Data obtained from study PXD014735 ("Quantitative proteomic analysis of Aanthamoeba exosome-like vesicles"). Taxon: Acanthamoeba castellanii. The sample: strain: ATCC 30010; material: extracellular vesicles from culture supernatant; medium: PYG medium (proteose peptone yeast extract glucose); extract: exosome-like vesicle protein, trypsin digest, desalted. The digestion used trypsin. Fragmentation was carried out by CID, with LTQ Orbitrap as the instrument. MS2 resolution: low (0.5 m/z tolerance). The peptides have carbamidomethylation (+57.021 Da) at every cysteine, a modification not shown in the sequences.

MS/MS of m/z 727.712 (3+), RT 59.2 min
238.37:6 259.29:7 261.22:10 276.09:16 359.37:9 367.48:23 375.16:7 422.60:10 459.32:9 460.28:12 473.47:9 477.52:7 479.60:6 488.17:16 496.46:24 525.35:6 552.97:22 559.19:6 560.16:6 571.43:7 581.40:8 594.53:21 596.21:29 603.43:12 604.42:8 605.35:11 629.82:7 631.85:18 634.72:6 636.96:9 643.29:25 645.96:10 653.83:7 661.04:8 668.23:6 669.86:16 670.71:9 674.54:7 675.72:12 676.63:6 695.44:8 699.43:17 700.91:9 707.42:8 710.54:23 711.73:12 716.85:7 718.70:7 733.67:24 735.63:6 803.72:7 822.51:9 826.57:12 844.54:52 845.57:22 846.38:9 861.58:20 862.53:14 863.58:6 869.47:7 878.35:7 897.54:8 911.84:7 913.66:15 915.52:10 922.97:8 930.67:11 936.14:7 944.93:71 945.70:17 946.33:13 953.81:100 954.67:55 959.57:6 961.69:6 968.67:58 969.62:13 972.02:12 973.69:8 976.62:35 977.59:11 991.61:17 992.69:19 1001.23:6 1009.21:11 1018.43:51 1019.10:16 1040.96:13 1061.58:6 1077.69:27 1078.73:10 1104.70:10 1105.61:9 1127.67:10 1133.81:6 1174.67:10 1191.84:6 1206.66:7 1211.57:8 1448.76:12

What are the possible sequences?
FQPSVDGIFLTDQPYNLVK (0.99)

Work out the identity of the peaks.
953.81 y17++ | 968.67 b17++ | 844.54 b8 | 1018.43 b18++ | 976.62 y8 | 596.21 y10++ | 1077.69 y9 | 733.67 y6 | 496.46 b9++ | 367.48 y6++ | 552.97 b10++ | 845.57 b8 isotope | 594.53 b11-H2O++ | 861.58 y7 | 991.61 b9 | 276.09 b2 | 862.53 y7 isotope | 826.57 b8-H2O | 460.28 b4 | 1448.76 b13 | 603.43 b11++ | 977.59 y8 isotope | 1078.73 y9 isotope | 1104.70 b10 | 359.37 y3 | 473.47 y4 | 259.29 b2-NH3 | 674.54 b6

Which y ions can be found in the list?
y3, y4, y6, y7, y8, y9, y10 and y17.

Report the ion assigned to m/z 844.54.
You are looking at b8 at m/z 844.54, which corresponds to the first 8 residues (FQPSVDGI), charge 1+.